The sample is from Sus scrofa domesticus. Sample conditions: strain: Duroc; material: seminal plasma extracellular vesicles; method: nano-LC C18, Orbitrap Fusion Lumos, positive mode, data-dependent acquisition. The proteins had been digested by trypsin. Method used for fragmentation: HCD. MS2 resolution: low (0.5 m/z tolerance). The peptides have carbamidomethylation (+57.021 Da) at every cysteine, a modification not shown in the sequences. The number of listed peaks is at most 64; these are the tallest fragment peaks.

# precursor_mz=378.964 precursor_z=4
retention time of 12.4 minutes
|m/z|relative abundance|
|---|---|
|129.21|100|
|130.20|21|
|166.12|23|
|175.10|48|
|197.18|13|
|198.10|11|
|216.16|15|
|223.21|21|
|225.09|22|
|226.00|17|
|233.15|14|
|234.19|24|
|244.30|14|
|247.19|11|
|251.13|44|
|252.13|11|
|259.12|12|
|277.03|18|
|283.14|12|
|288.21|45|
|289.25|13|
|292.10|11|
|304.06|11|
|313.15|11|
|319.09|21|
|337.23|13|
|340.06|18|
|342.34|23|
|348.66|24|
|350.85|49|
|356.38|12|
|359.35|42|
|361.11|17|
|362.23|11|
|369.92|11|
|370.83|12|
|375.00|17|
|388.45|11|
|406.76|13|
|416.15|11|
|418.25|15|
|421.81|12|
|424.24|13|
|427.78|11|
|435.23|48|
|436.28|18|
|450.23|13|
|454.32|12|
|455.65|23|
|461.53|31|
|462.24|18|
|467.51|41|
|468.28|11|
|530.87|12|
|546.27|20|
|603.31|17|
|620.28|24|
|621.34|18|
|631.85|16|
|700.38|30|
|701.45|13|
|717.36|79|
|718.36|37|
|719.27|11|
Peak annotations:
- 175.10: y1
- 233.15: b2-H2O
- 251.13: b2
- 288.21: y2
- 359.35: y6++
- 418.25: y3-NH3
- 435.23: y3
- 436.28: y3 isotope
- 530.87: y9++ or b10-H2O++
- 546.27: y4-NH3
- 603.31: y5-NH3
- 620.28: y5
- 631.85: y11++
- 700.38: y12++
- 717.36: y6
- 718.36: y6 isotope
Candidates:
1. LHSDKSKPGQFIR	very strong
Mods: none
Molecular formula: C67H109N21O19
Matched intensity: 36%
Measured neutral mass: 1511.827 Da
Specificity: one end was not made by the enzyme
Residues whose order the peaks leave open: S3-K7, G9-Q10